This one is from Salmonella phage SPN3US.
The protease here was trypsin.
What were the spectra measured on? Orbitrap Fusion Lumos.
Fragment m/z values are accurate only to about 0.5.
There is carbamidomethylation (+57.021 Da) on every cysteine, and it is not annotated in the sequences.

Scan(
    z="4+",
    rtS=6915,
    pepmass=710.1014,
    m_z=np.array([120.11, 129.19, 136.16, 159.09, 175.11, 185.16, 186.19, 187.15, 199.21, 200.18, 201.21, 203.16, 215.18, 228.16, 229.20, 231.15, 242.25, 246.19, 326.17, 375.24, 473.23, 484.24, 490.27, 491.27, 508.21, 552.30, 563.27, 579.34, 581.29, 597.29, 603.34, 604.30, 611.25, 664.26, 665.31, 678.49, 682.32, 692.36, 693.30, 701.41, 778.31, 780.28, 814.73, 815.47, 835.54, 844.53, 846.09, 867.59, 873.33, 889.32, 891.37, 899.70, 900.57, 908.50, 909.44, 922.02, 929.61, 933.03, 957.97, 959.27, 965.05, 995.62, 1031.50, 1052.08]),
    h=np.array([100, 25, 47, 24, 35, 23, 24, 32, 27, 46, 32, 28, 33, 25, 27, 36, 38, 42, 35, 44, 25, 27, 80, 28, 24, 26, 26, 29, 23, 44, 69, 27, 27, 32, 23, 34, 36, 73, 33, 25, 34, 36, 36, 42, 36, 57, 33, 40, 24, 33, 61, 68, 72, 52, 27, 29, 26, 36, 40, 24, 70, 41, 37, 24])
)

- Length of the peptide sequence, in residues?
  The peptide has 26 residues.

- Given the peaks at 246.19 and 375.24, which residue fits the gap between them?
  The gap comes to 129.05. The residue that fits is glutamate (E), residue mass 129.04.

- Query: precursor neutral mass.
  2836.376 Da, found by subtracting 1.00728 from the m/z and multiplying the difference by 4.

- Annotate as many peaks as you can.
  y1 175.11; y2 246.19; y3 375.24; y4 490.27; y5 603.34; y8 959.27; y13^2+ 780.28; y14^2+ 844.53; y15^2+ 908.50; y16^2+ 965.05; b3 186.19; y2-18 228.16; y2-17 229.20; b6-18 or y4-17 473.23; F immonium 120.11; y5 isotope 604.30

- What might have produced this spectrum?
  GGAGTFGFTILQETTHLM(ox)ENLLDEAR
Est. probability: 99%